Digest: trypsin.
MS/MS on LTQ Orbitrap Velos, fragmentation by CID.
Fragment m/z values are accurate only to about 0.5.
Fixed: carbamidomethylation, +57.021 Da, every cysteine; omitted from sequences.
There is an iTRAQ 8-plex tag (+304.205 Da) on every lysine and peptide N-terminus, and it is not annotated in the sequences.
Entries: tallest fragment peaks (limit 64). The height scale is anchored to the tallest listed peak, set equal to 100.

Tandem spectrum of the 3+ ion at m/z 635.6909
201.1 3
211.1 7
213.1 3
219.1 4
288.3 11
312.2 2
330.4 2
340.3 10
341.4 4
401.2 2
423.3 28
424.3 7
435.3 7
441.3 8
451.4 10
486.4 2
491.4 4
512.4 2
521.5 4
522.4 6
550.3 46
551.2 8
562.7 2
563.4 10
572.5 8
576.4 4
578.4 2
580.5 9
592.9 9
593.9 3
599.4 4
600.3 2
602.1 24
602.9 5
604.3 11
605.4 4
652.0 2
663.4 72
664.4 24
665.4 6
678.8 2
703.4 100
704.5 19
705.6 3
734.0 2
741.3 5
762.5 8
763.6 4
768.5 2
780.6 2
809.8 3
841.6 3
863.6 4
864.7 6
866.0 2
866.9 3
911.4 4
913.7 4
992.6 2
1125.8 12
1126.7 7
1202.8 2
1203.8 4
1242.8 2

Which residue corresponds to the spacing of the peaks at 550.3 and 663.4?
A gap of 113.1 fits leucine or isoleucine (L/I), residue mass 113.1.

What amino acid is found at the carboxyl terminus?
Arginine (R)

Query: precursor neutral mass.
That works out to 1904.051 Da: (m/z − 1.00728) × 3.

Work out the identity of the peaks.
y2	288.3
y7-H2O^2	423.3
y3	435.3
b2	491.4
y4	550.3
y4 M+1	551.2
b8-H2O^2	563.4
b8^2	572.5
a3	576.4
y10-H2O^2	592.9
y10^2	602.1
b3	604.3
b3 M+1	605.4
y5	663.4
y5 M+1	664.4
b4	703.4
b4 M+1	704.5
y6	762.5
y6 M+1	763.6
y7	863.6
b13^2	866.0
b6	913.7
y8	992.6
b8-H2O	1125.8
b8-H2O M+1	1126.7
y10	1202.8
b9	1242.8

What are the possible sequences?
{"GELVPLETVLDM(ox)LR": "very strong"}

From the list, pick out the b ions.
b2, b3, b4, b6, b8, b9 and b13.